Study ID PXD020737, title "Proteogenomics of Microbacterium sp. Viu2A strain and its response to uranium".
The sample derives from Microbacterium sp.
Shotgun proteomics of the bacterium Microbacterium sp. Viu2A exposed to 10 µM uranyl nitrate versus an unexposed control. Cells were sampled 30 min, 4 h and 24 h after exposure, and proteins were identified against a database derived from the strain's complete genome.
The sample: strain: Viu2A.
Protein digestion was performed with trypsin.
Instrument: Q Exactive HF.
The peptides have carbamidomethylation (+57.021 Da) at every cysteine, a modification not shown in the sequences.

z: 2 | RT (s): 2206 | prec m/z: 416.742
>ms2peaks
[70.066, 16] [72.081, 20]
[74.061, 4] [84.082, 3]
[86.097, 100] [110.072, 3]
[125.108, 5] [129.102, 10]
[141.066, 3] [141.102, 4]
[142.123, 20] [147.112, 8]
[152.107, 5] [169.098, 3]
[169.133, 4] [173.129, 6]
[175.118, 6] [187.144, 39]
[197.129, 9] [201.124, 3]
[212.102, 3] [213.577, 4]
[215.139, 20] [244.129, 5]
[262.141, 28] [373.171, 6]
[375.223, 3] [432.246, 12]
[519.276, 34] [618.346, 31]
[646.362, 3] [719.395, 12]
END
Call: LTVSGIDK (99%)
Mods: none
Formula: C36H65N9O13
Calculated monoisotopic mass: 831.4702 Da
Intensity explained: 82%
Bonds covered: 7 of 7
Assigned peaks: 72.08 [imm(V)], 74.06 [imm(T)], 84.08 [imm(K-NH3)], 86.10 [imm(L/I)], 129.10 [y1-H2O], 147.11 [y1], 173.13 [TV-CO internal], 187.14 [a2], 197.13 [b2-H2O], 201.12 [TV internal], 215.14 [b2], 244.13 [y2-H2O], 262.14 [y2], 373.17 [SGID internal], 375.22 [y3], 432.25 [y4], 519.28 [y5], 618.35 [y6], 719.40 [y7]